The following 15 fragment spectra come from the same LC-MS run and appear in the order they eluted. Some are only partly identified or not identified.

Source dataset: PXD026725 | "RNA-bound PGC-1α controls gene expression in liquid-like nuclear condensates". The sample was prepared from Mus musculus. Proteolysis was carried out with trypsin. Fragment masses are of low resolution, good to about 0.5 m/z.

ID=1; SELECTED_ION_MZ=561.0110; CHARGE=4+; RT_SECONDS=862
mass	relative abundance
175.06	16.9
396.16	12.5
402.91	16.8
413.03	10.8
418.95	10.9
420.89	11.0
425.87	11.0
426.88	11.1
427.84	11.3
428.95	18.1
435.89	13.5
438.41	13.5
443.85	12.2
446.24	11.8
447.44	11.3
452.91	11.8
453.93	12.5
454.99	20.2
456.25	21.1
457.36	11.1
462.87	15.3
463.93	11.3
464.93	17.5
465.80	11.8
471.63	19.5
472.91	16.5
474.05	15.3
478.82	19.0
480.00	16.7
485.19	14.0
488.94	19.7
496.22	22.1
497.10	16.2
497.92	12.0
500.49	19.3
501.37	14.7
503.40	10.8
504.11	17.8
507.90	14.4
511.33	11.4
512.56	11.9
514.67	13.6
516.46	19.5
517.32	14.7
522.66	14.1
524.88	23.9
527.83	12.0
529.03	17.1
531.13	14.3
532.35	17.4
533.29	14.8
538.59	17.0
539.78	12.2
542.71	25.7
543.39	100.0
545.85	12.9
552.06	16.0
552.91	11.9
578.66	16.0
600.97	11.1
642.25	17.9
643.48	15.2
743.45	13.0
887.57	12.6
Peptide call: KKTESESESSSSSGSTVSGHSR (90%)
Molecular formula: C86H145N29O41; Organism: Mus musculus
Fragment ions:
- 175.06: y1
- 456.25: y4
- 543.39: y5
- 642.25: y6
- 743.45: y7
- 887.57: y9

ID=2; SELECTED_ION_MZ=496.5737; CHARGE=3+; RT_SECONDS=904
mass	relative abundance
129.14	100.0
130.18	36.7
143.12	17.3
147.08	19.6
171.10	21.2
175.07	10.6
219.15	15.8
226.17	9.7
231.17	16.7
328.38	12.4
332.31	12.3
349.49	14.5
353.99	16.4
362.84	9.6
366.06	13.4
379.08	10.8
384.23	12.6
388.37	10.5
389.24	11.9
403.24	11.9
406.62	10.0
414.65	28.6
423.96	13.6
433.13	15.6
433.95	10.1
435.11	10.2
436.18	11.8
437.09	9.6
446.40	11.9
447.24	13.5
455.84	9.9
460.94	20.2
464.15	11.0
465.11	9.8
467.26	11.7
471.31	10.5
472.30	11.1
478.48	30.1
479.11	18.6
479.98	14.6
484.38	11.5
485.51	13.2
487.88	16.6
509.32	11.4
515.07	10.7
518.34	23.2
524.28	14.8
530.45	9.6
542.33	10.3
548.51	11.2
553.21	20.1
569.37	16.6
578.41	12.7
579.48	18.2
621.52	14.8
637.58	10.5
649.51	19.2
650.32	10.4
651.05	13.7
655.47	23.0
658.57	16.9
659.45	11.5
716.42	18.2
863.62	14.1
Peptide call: DMHSAYKHADGKK (99%)
Molecular formula: C63H98N20O20S; Organism: Mus musculus
Fragment ions:
- 129.14: y1-H2O
- 147.08: y1
- 328.38: y6++
- 332.31: y3
- 384.23: b3
- 447.24: y4
- 471.31: b4
- 509.32: y9++
- 518.34: y5
- 542.33: b5
- 621.52: y11++
- 655.47: y6

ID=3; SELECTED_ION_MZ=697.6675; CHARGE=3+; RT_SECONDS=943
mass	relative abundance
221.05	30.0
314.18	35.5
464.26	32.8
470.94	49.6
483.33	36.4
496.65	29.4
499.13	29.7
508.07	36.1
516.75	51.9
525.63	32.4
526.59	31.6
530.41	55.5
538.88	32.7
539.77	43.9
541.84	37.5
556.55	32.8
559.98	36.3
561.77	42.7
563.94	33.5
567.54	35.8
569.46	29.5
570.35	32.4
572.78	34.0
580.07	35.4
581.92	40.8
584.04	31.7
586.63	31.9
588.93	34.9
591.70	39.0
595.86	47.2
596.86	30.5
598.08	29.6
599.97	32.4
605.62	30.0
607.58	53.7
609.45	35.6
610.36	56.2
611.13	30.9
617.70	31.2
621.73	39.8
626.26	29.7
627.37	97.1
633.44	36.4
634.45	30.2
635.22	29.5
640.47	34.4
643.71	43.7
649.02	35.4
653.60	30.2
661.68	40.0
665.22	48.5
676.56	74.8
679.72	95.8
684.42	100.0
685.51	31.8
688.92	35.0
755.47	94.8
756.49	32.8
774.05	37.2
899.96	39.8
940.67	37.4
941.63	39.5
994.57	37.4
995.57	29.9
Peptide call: KTTQSGQM(+15.99)SGEGKAGPPGGGSR (90%)
Molecular formula: C82H139N29O33S; Organism: Mus musculus
Fragment ions:
- 470.94: y11++
- 530.41: y6
- 563.94: y13++
- 607.58: y14++
- 627.37: y7
- 684.42: y8
- 685.51: y8 M+1
- 755.47: y9
- 756.49: y9 M+1
- 940.67: y11

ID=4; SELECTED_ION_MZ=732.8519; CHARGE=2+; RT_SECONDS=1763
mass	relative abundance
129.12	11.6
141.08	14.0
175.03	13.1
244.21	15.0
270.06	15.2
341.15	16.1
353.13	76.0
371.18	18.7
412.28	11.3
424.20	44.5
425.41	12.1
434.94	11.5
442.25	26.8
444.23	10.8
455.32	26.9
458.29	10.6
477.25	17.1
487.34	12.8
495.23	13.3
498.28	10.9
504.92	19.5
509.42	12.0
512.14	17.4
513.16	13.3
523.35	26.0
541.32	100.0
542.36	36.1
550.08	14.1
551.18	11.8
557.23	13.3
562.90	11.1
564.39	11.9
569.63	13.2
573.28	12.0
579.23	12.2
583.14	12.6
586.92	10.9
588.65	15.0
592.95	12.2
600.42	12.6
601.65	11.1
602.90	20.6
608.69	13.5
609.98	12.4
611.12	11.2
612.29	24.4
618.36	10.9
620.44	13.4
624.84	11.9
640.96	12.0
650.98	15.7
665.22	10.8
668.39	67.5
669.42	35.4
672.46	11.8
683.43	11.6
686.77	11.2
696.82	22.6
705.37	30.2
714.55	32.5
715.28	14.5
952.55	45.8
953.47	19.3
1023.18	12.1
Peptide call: (-17.03)-QSATAAPGDAAPPAEK (99%)
Molecular formula: C62H97N17O24; Organism: Mus musculus
Fragment ions:
- 129.12: y1-H2O
- 270.06: b3
- 353.13: b4-H2O
- 371.18: b4
- 424.20: b5-H2O
- 442.25: b5
- 444.23: y4
- 495.23: b6-H2O
- 523.35: y5-H2O
- 541.32: y5
- 542.36: y5 M+1
- 612.29: y6
- 668.39: y15-H2O++
- 683.43: y7
- 952.55: y10
- 953.47: y10 M+1

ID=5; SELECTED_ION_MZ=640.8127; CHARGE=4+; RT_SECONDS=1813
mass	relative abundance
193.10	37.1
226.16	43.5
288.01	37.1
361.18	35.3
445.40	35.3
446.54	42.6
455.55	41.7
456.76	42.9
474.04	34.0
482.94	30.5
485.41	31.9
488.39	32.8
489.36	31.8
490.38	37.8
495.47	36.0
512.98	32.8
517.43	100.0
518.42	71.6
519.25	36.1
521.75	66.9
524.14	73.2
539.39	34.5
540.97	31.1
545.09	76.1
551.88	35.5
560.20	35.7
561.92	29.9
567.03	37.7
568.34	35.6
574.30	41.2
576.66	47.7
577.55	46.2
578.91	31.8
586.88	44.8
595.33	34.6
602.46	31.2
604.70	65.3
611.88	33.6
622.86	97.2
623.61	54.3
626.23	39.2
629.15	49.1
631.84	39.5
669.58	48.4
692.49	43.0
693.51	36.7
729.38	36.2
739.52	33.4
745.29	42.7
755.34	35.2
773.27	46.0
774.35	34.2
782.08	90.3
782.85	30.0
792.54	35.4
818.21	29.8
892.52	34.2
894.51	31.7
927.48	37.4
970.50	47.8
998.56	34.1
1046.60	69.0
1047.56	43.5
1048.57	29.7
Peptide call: GDRGENGSPGAPGAPGHPGPPGPVGPSGK (90%)
Molecular formula: C108H166N36O37; Organism: Mus musculus
Fragment ions:
- 445.40: y5
- 629.15: b6
- 669.58: y15++
- 773.27: b8
- 782.08: y18++
- 892.52: y10
- 894.51: y21++
- 927.48: b10
- 1046.60: y12
- 1047.56: y12 M+1

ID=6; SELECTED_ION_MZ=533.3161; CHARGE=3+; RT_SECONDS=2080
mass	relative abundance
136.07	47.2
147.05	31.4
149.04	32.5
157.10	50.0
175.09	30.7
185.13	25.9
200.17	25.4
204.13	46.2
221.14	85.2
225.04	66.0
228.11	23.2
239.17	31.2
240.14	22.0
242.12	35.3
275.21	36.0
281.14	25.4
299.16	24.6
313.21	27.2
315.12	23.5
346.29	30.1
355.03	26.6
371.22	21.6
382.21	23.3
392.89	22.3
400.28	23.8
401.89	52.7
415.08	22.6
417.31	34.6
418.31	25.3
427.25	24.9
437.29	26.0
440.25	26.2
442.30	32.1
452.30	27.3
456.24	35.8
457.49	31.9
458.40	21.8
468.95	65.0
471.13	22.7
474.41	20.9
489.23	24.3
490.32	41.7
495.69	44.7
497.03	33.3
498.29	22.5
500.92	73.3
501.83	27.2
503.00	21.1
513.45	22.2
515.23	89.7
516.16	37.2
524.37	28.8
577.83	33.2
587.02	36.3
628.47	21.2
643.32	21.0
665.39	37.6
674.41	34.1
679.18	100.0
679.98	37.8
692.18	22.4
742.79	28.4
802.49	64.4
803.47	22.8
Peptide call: LKAIEQLKEQAAAGK (99%)
Molecular formula: C70H124N20O22; Organism: Mus musculus
Fragment ions:
- 147.05: y1
- 204.13: y2
- 275.21: y3
- 313.21: b3
- 346.29: y4
- 392.89: y8-H2O++
- 400.28: y5-NH3
- 401.89: y8++
- 417.31: y5
- 442.30: b12+++
- 513.45: y10-H2O++
- 587.02: y11++
- 643.32: y12++
- 665.39: b6-H2O
- 674.41: y7
- 679.18: y13++
- 802.49: y8
- 803.47: y8 M+1

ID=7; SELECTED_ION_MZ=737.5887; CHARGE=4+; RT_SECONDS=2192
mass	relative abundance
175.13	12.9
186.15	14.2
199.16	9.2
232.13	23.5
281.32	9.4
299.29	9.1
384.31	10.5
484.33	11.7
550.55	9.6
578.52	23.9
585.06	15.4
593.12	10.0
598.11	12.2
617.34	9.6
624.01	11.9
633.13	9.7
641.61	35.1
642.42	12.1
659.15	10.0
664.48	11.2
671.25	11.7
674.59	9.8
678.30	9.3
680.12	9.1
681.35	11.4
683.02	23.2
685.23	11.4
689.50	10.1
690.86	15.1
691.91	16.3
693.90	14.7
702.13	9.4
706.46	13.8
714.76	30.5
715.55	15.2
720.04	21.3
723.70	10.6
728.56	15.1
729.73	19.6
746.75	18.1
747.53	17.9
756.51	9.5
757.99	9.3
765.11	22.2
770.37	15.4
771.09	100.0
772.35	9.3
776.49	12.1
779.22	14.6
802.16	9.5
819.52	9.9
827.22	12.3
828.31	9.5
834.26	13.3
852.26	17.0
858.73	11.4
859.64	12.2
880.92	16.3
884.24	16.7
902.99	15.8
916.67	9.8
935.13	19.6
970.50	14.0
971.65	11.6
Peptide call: GKLIEAEDNM(+15.99)NC(+57.02)QM(+15.99)SNITVTYRDGR (99%)
Molecular formula: C118H195N37O45S3; Organism: Mus musculus
Fragment ions:
- 175.13: y1
- 186.15: b2
- 232.13: y2
- 299.29: b3
- 384.31: y6++ or a4
- 641.61: y11++
- 714.76: y12++
- 779.22: y13++
- 970.50: b9

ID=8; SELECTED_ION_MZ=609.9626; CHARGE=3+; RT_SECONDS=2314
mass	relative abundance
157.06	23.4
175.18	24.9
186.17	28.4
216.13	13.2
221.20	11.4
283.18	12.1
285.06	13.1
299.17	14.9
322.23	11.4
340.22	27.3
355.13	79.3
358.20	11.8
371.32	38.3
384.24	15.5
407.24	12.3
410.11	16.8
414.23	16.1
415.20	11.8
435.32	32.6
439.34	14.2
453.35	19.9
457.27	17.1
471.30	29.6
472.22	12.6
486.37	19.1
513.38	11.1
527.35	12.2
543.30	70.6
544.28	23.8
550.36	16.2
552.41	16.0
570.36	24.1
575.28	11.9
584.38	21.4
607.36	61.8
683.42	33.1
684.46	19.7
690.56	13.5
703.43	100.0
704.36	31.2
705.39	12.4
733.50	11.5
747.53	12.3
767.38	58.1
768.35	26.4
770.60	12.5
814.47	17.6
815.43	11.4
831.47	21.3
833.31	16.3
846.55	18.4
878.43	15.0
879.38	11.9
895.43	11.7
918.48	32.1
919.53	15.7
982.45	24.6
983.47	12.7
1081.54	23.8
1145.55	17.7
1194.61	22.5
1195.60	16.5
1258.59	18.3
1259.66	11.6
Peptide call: VGDGKILYSQC(+57.02)GDLM(+15.99)R (99%)
Molecular formula: C76H126N22O26S2; Organism: Mus musculus
Fragment ions:
- 157.06: b2 or y1-H2O
- 175.18: y1
- 322.23: y2
- 384.24: y6++
- 435.32: y3
- 457.27: b5
- 550.36: y4
- 552.41: b6-H2O
- 570.36: b6
- 607.36: y5
- 683.42: b7
- 767.38: y6
- 768.35: y6 M+1
- 846.55: b8
- 878.43: y7-NH3
- 895.43: y7
- 982.45: y8
- 983.47: y8 M+1
- 1145.55: y9
- 1258.59: y10
- 1259.66: y10 M+1

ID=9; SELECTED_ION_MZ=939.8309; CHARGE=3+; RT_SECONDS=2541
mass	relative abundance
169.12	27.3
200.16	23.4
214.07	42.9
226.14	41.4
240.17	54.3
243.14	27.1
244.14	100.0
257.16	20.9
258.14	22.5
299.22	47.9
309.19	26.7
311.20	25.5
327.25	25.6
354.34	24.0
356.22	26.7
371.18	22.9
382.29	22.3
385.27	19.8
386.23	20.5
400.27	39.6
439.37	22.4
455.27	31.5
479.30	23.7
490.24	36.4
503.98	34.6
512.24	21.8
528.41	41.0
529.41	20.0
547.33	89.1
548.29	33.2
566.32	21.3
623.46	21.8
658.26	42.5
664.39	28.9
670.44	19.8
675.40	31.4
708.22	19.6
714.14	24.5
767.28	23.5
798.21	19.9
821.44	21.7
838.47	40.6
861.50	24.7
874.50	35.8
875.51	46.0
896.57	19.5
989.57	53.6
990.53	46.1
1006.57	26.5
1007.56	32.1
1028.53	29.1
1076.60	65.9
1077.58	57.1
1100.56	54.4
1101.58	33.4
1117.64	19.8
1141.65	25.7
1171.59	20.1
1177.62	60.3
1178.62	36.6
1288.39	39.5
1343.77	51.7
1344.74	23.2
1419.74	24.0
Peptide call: KEAAKPAAAPAPAASAAPEPLKDSAFDPK (90%)
Molecular formula: C126H201N33O40; Organism: Mus musculus
Fragment ions:
- 226.14: y2-H2O
- 240.17: b2-H2O
- 244.14: y2
- 258.14: b2
- 311.20: b3-H2O
- 382.29: b4-H2O
- 400.27: b4
- 503.98: b11++
- 528.41: b5
- 623.46: b14++
- 664.39: y6
- 708.22: y22+++ or y13++
- 821.44: b9-NH3
- 838.47: b9
- 989.57: b11-NH3
- 1006.57: b11
- 1117.64: y10
- 1343.77: y12
- 1344.74: y12 M+1

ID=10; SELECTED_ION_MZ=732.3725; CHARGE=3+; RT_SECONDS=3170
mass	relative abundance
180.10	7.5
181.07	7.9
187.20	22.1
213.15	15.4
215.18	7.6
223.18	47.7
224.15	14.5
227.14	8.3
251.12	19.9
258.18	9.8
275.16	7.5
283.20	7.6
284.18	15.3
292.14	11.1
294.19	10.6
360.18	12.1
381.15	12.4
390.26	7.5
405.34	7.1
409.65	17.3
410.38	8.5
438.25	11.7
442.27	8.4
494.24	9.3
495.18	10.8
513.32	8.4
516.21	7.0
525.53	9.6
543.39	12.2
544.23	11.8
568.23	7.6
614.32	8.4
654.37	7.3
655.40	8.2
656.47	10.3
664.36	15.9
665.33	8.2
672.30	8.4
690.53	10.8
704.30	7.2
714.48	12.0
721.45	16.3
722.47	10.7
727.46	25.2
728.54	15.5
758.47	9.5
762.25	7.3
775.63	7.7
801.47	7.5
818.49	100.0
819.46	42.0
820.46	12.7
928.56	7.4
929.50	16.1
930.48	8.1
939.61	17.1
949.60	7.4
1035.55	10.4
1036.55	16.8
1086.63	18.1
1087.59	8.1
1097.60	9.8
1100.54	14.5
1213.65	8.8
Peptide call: TLAKELAPDFYQPGPEYQK (99%)
Molecular formula: C102H151N23O31; Organism: Mus musculus
Fragment ions:
- 187.20: a2
- 215.18: b2
- 258.18: y2-NH3 or a3
- 275.16: y2
- 284.18: y4++
- 438.25: y3
- 543.39: b5
- 656.47: b6
- 664.36: y5
- 665.33: y5 M+1
- 704.30: y6-NH3
- 721.45: y6
- 727.46: b7
- 728.54: b7 M+1
- 801.47: y7-NH3
- 818.49: y7
- 819.46: y7 M+1
- 928.56: y8-H2O
- 929.50: y8-NH3
- 930.48: y8-NH3 M+1
- 939.61: b9
- 1086.63: b10
- 1087.59: b10 M+1

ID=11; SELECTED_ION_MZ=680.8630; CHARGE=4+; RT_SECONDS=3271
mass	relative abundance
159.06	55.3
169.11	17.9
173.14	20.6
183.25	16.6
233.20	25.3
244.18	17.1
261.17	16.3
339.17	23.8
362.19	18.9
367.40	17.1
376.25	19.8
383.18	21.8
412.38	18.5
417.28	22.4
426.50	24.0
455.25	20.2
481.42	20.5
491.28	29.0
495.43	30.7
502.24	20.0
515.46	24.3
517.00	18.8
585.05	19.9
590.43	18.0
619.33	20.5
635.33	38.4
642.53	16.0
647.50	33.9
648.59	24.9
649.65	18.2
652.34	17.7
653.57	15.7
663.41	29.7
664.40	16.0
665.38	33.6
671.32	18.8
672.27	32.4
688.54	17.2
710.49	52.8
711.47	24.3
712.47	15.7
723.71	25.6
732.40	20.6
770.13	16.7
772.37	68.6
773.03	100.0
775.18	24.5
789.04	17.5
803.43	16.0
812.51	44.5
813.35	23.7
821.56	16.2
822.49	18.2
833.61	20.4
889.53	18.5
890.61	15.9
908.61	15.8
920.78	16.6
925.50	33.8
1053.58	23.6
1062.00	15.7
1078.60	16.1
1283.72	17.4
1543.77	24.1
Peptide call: VGPIKSAGPVTAVPYDDKIFYNSGPK (99%)
Molecular formula: C126H194N30O37; Organism: Mus musculus
Fragment ions:
- 244.18: y2
- 367.40: b4
- 495.43: b5
- 502.24: y5
- 515.46: y13+++
- 585.05: y10++
- 642.53: y11++
- 665.38: y6
- 671.32: y18+++
- 710.49: b8
- 711.47: b8 M+1
- 772.37: y13++
- 812.51: y7
- 813.35: y7 M+1
- 889.53: b10-NH3 or b18-H2O++
- 925.50: y8
- 1053.58: y9
- 1078.60: b12
- 1283.72: y11
- 1543.77: y13

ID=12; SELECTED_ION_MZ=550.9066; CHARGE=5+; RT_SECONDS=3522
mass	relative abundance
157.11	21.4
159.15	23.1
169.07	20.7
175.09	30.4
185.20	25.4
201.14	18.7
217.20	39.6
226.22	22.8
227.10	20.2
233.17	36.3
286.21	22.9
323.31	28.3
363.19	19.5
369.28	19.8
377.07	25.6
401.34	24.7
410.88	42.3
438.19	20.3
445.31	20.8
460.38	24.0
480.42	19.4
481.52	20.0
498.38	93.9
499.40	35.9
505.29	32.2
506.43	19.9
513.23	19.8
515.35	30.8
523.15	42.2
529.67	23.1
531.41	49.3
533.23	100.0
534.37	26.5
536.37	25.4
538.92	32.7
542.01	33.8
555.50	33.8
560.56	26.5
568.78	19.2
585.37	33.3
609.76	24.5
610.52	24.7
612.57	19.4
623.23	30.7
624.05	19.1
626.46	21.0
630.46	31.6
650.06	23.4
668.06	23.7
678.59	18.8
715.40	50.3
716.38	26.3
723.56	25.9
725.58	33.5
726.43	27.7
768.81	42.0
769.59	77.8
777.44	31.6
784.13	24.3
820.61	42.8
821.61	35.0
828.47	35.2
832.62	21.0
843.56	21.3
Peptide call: MISGRPAM(+15.99)DIPPIHPGMIPPKPLIR (55%) / M(+15.99)ISGRPAMDIPPIHPGMIPPKPLIR (25%) / MISGRPAMDIPPIHPGM(+15.99)IPPKPLIR (10%)
Organism: Mus musculus
Fragment ions, assuming the first:
- 157.11: y1-H2O
- 175.09: y1
- 217.20: a2
- 401.34: y3
- 480.42: y4-H2O
- 498.38: y4
- 499.40: y4 M+1
- 626.46: y5
- 678.59: y12++
- 723.56: y6
- 820.61: y7

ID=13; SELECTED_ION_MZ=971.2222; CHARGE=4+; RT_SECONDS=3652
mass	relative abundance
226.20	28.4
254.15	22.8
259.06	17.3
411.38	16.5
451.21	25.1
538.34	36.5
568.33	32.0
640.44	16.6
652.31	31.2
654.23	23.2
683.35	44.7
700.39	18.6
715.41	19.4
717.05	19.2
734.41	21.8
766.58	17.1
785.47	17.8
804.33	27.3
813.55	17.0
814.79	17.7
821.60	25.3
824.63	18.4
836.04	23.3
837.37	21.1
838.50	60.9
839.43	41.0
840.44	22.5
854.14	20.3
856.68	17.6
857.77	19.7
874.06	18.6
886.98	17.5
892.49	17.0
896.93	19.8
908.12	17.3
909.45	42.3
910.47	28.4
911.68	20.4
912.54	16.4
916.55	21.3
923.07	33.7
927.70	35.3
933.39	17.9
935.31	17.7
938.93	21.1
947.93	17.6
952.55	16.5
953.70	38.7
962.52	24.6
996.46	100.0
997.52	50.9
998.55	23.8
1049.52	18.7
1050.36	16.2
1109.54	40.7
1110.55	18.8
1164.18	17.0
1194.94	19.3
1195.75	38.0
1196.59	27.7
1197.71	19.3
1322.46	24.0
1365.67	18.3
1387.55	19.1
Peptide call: GKNTFQEEDFPALVSSAPKPSSAPSSLISAWNSGC(+57.02)SK (90%)
Molecular formula: C169H261N45O58S; Organism: Mus musculus
Fragment ions:
- 226.20: y4++
- 451.21: y4
- 538.34: y5
- 652.31: y6
- 838.50: y7
- 839.43: y7 M+1
- 909.45: y8
- 910.47: y8 M+1
- 916.55: b8-H2O
- 996.46: y9
- 997.52: y9 M+1
- 1049.52: b9
- 1109.54: y10
- 1110.55: y10 M+1
- 1387.55: b27++

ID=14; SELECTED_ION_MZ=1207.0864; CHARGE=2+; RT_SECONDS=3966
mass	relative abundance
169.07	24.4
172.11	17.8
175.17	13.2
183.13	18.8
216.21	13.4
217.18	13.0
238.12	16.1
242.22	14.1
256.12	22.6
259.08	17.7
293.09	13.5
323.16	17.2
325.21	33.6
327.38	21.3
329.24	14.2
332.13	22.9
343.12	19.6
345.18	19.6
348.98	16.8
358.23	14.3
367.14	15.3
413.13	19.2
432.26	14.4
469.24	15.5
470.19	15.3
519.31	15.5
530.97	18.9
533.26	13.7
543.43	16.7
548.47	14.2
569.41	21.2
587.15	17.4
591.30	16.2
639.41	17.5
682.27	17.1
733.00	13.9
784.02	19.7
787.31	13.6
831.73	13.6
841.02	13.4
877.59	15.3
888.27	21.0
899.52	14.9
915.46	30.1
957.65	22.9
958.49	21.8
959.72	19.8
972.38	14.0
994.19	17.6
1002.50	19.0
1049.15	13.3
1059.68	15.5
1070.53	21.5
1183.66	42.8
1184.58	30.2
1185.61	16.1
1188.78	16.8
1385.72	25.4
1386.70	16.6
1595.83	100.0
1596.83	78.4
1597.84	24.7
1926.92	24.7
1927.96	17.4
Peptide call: SGSPGTPAYPLSDLLFQSYQER (99%)
Molecular formula: C108H161N27O36; Organism: Mus musculus
Fragment ions:
- 175.17: y1
- 329.24: b4
- 358.23: a5
- 432.26: y3
- 469.24: b6-H2O
- 682.27: y5
- 915.46: b10
- 1070.53: y8
- 1183.66: y9
- 1184.58: y9 M+1
- 1385.72: y11
- 1386.70: y11 M+1
- 1595.83: y13
- 1596.83: y13 M+1
- 1926.92: y16
- 1927.96: y16 M+1

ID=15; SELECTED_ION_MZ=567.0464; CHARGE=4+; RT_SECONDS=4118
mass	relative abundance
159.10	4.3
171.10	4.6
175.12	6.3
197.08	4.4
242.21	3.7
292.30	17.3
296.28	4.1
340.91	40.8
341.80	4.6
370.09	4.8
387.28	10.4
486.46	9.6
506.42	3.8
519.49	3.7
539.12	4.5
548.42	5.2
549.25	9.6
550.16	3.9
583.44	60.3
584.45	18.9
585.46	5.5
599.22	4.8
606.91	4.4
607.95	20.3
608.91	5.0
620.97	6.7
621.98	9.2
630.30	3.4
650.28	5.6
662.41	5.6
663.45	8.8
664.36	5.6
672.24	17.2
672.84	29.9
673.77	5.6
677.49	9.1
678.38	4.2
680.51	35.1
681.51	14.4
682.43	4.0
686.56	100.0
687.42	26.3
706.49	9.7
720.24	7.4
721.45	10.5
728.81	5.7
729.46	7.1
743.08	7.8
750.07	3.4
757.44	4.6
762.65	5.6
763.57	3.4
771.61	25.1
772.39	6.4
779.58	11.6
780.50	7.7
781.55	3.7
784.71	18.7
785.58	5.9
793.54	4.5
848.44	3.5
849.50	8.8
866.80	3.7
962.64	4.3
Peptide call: LQVGGFEHARSAFGQVRSYR (90%)
Molecular formula: C100H153N33O28; Organism: Mus musculus
Fragment ions:
- 175.12: y1
- 242.21: b2
- 340.91: y5++
- 548.42: b10++
- 662.41: y5-H2O
- 663.45: y5-NH3
- 680.51: y5
- 681.51: y5 M+1
- 729.46: b14++
- 793.54: b15++
- 848.44: y7-NH3